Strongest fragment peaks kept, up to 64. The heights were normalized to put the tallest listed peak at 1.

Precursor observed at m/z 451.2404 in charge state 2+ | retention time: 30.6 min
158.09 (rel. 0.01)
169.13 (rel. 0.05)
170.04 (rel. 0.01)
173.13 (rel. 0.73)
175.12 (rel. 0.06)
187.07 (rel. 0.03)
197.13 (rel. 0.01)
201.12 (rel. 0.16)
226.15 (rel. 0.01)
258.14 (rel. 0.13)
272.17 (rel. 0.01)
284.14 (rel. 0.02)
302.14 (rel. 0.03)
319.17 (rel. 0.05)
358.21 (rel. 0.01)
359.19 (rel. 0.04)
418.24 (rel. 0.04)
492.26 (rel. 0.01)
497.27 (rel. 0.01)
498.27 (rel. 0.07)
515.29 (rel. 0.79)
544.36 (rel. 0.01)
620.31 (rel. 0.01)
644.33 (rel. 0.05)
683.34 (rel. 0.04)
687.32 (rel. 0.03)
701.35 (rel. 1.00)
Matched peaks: 175.12 [y1 +R]; 319.17 [y3 +SG]; 418.24 [y4 +V]; 515.29 [y5 +P]; 644.33 [y6 +E]; 701.35 [y7 +G]; 201.12 [b2 +SI]; 258.14 [b3 +G]; 158.09 [y1-17]; 302.14 [y3-17]; 498.27 [y5-17]; 683.34 [y7-18]; 173.13 [a2]; 169.13 [internal PV-28]; 187.07 [internal GE]; 197.13 [internal PV]
Likeliest peptide: SIGEPVSGR
P(correct): 0.99
Lower-ranked matches: none close
Calculated mass: 900.4665 Da
Precursor mass error: -0.3 ppm
Bond coverage: 6 of 8
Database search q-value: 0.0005
Peptide ends: one end was not made by the enzyme
Stretches of unproven order: S1-I2, S7-G8

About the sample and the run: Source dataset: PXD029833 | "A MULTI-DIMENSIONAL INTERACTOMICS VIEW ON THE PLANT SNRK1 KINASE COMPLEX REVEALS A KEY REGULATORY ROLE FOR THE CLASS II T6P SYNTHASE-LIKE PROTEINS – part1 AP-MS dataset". Source organism: Arabidopsis thaliana. Protein cleavage by trypsin.